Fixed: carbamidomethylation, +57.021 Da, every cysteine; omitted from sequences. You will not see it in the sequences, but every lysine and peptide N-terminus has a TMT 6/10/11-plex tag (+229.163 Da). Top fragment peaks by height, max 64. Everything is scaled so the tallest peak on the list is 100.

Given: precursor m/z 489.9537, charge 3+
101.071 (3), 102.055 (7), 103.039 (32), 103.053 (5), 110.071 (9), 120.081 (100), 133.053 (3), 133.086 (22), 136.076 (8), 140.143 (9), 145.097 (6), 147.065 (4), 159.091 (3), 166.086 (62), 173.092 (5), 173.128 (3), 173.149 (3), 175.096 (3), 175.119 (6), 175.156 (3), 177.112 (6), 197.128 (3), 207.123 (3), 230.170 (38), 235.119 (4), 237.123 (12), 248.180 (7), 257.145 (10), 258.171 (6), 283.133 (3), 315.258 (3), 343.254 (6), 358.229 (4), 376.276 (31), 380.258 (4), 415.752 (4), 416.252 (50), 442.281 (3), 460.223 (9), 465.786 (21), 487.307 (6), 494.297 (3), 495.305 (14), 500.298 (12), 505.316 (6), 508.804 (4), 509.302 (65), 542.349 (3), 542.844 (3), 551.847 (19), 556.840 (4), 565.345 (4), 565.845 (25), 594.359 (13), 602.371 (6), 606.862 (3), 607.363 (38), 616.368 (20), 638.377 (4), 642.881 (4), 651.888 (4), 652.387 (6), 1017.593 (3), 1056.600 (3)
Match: EKDVSLTAF
How sure: confident
Intensity explained: 61%
Bond coverage: 6 of 8
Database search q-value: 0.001
Measured neutral mass: 1466.839 Da
Peptide ends: one end was not made by the enzyme
Ion assignments:
101.071 3 ?
102.055 7 E immonium
103.039 32 ?
103.053 5 ?
110.071 9 ?
120.081 100 F immonium
133.053 3 ?
133.086 22 ?
136.076 8 ?
140.143 9 ?
145.097 6 int. TA-28
147.065 4 ?
159.091 3 ?
166.086 62 y1
173.092 5 int. TA
173.128 3 ?
173.149 3 ?
175.096 3 ?
175.119 6 ?
175.156 3 ?
177.112 6 ?
197.128 3 ?
207.123 3 ?
230.170 38 cleaved tag
235.119 4 ?
237.123 12 y2
248.180 7 ?
257.145 10 ?
258.171 6 ?
283.133 3 ?
315.258 3 ?
343.254 6 ?
358.229 4 ?
376.276 31 ?
380.258 4 ?
415.752 4 ?
416.252 50 b3^2
442.281 3 ?
460.223 9 ?
465.786 21 b4^2
487.307 6 ?
494.297 3 ?
495.305 14 ?
500.298 12 b5-18^2
505.316 6 ?
508.804 4 ?
509.302 65 b5^2
542.349 3 ?
542.844 3 ?
551.847 19 ?
556.840 4 b6-18^2
565.345 4 ?
565.845 25 b6^2
594.359 13 ?
602.371 6 ?
606.862 3 ?
607.363 38 b7-18^2
616.368 20 b7^2
638.377 4 ?
642.881 4 b8-18^2
651.888 4 b8^2
652.387 6 b8^2+i
1017.593 3 b5
1056.600 3 ?

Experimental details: The analysed material came from Bos taurus. The study asked whether the serum proteome of dairy cows reveals biomarkers of retained placenta. Serum collected 12-24 h after calving from 9 cows with retained placenta and 6 with physiologic puerperium was compared by TMT-labelled LC-MS/MS, with each run holding five samples plus a pooled internal standard. The sample: material: serum; time: 12-24 h after calving; mixed groups: retained placenta and physiologic puerperium samples plus pooled internal standard. Peptides were generated by digestion with trypsin. MS instrument: Q Exactive.